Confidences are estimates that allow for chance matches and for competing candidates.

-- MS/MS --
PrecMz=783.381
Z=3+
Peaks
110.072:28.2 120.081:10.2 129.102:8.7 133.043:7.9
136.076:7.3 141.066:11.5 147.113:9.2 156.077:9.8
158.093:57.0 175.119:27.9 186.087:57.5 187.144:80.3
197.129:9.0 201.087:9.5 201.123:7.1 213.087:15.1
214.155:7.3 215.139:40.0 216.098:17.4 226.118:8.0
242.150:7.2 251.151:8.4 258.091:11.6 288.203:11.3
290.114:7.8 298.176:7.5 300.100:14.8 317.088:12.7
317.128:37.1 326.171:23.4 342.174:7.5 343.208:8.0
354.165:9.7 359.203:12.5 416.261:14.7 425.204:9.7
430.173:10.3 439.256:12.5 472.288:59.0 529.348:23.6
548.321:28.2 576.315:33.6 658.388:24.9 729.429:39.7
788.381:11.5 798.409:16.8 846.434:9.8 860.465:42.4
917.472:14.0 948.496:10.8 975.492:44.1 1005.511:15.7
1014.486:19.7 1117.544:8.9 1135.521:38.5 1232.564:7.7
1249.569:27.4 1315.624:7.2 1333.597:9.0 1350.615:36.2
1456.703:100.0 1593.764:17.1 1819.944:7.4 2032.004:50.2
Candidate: NAMPDILHPQNAEASTADLPSR 99%
Modified residues: none
Molecular formula: C98H158N30O35S
Calculated mass: 2347.1227 Da
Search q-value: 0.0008
Organism: Spodoptera frugiperda
Order not fixed by the main ion series: N1-A2, P4-D5, P9-Q10, N11-E13, S15-D18, P20-S21
Annotated peaks:
| m/z | ion |
|---|---|
| 110.072 | immonium H |
| 158.093 | a2 |
| 175.119 | y1 |
| 186.087 | b2 |
| 298.176 | internal LPS |
| 300.100 | b3-NH3 |
| 317.128 | b3 |
| 326.171 | internal PDI |
| 342.174 | y3-NH3 |
| 359.203 | y3 |
| 439.256 | internal PDIL |
| 472.288 | y4 |
| 576.315 | internal PDILH |
| 788.381 | y15-H2O²⁺ |
| 846.434 | y8 |
| 917.472 | y9 |
| 1117.544 | b10 |
| 1456.703 | y14 |
| 1593.764 | y15 |
| 1819.944 | y17 |
| 2032.004 | y19 |

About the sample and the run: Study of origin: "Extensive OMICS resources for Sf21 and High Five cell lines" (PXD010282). The study's record names Spodoptera frugiperda and Trichoplusia ni. Sample details: strain: Sf21; material: cells; extract: tryptic peptides, high pH reversed-phase prefractionated; method: MaxQuant Andromeda peak list, HCD FTMS. Digestion enzyme: trypsin. Fragments with a clear isotope pattern were recalculated as singly charged ions.